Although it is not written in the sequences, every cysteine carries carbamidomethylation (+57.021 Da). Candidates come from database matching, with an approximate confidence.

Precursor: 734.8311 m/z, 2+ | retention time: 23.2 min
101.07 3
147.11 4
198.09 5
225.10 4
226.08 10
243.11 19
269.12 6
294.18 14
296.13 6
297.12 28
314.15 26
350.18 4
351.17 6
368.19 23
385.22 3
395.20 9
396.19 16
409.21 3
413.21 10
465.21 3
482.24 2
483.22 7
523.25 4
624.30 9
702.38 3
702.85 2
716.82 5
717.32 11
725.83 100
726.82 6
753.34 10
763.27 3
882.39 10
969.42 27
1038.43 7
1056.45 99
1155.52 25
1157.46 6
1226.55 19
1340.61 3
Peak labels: y1 +K at 147.11, y2 +F at 294.18, y3 +D at 409.21, y4 +N at 523.25, y5 +T at 624.30, y6 +E at 753.34, y7 +E at 882.39, y8 +S at 969.42, y9 +S at 1056.45, y10 +V at 1155.52, y11 +A at 1226.55, y12 +N at 1340.61, b2 +QN at 243.11, b3 +A at 314.15, b4 +V at 413.21, y9-H2O at 1038.43, b2-H2O at 225.10, b2-NH3 at 226.08, b3-H2O at 296.13, b3-NH3 at 297.12, b4-H2O at 395.20, b4-NH3 at 396.19, b5-H2O at 482.24, b5-NH3 at 483.22, b11-H2O at 1157.46, a1 at 101.07, a4 at 385.22, precursor-H2O^2 at 725.83
Putative peptide: QNAVSSEETNDFK
Confidence: near certain, 99%
Could also be: -
Modifications: none | Molecular formula: C60H93N17O26 | Matched intensity: 86%

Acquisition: Sample details: run type: standard. Ions fragmented via HCD. Origin: chemical peptide synthesis.